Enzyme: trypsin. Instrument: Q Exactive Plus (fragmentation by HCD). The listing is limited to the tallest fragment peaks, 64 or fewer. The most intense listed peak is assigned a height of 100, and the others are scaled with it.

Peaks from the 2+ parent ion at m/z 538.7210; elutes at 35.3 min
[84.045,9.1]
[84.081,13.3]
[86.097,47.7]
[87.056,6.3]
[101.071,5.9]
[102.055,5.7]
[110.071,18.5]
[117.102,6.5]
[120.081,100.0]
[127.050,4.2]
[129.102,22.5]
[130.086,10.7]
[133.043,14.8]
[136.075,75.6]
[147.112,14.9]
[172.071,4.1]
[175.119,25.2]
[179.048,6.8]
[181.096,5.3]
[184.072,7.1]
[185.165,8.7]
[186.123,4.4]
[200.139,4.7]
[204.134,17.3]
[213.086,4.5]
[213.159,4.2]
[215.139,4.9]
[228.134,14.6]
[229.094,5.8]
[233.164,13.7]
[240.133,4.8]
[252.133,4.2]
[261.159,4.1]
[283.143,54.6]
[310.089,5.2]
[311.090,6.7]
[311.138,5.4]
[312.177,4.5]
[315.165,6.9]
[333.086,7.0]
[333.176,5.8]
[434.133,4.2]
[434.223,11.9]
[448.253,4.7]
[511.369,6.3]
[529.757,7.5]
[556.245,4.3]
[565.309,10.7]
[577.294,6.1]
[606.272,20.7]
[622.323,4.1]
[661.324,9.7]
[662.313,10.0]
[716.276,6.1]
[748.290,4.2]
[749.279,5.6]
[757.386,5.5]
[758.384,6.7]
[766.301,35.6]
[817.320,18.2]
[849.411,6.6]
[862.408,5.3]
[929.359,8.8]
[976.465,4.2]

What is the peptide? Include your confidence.
FYC(cam)GDTEGK
Estimated confidence: 99%

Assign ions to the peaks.
E-H2O immonium at 84.045; K-NH3 immonium at 84.081; E immonium at 102.055; F immonium at 120.081; y1-H2O at 129.102; y1-NH3 at 130.086; C(cam) immonium at 133.043; Y immonium at 136.075; y1 at 147.112; y2-H2O at 186.123; y2 at 204.134; a2 at 283.143; b2 at 311.138; y3-H2O at 315.165; internal C(cam)GD at 333.086; y3 at 333.176; internal C(cam)GDT at 434.133; y4 at 434.223; y6 at 606.272; y7-H2O at 748.290; y7-NH3 at 749.279; y7 at 766.301; y8 at 929.359

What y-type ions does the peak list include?
y1, y2, y3, y4, y6, y7 and y8.

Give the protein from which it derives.
2-oxoglutarate dehydrogenase complex component E1 (Ogdh, Q60597), residues 393 to 401.

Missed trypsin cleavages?
None were missed.

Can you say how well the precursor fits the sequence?
Calculated m/z: 538.7213; error: -0.6 ppm.